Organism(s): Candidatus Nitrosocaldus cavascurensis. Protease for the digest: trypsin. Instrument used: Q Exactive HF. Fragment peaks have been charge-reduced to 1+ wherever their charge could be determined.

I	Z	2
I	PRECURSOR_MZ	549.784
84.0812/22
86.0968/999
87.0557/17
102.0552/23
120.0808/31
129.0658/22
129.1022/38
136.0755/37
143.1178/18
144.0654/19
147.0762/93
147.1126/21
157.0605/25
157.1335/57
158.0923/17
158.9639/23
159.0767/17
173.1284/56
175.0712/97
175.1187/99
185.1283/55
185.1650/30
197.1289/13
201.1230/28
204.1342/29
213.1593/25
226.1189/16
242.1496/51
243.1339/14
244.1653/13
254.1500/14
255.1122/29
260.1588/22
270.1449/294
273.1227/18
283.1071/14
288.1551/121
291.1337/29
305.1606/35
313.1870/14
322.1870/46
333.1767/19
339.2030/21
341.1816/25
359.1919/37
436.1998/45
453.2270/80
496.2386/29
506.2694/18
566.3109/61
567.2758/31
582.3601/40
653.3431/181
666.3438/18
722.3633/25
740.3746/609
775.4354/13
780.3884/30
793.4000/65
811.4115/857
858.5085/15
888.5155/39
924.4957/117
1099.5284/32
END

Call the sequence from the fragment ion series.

The precursor's neutral mass is 1097.553 Da, given m/z 549.784 and charge 2+.

The y series is read from the C-terminus and starts from water plus a proton (19.018):
y1 175.1187: +156.1009 = R
y2 322.1870: +147.0683 = F
y3 453.2270: +131.0400 = M
y4 566.3109: +113.0839 = L/I
y5 653.3431: +87.0322 = S
y6 740.3746: +87.0315 = S
y7 811.4115: +71.0369 = A
y8 924.4957: +113.0842 = L/I
Gap from the last y ion to MH+: 174.07 = a mass that would fit A + C, or S + S

b series, read from the N-terminus, starting from a proton (1.007):
b2 175.0712: +174.0639 = a mass that would fit A + C, or S + S
b3 288.1551: +113.0839 = L/I
b4 359.1919: +71.0368 = A

The steps fix [174.0639]LASSLMFR, where a mass stands for residues that they leave open. Leu and Ile weigh the same, so both are written L.

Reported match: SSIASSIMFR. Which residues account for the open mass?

174.0639 = SS (calculated 174.064)
Calculated mass 1097.554 Da; observed 1097.553 Da.

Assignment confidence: almost certain
Labelled peaks:
  86.0968 imm L/I
  120.0808 imm F
  147.0762 a2
  157.0605 b2-H2O
  157.1335 int. IA-CO
  158.0923 y1-NH3
  159.0767 int. AS
  173.1284 int. SI-CO
  175.0712 b2
  175.1187 y1
  185.1283 int. IA
  201.1230 int. SI
  260.1588 a3
  270.1449 b3-H2O
  288.1551 b3
  305.1606 y2-NH3
  322.1870 y2
  341.1816 b4-H2O
  359.1919 b4
  436.1998 y3-NH3
  453.2270 y3
  506.2694 y9++
  566.3109 y4
  653.3431 y5
  722.3633 y6-H2O
  740.3746 y6
  793.4000 y7-H2O
  811.4115 y7
  924.4957 y8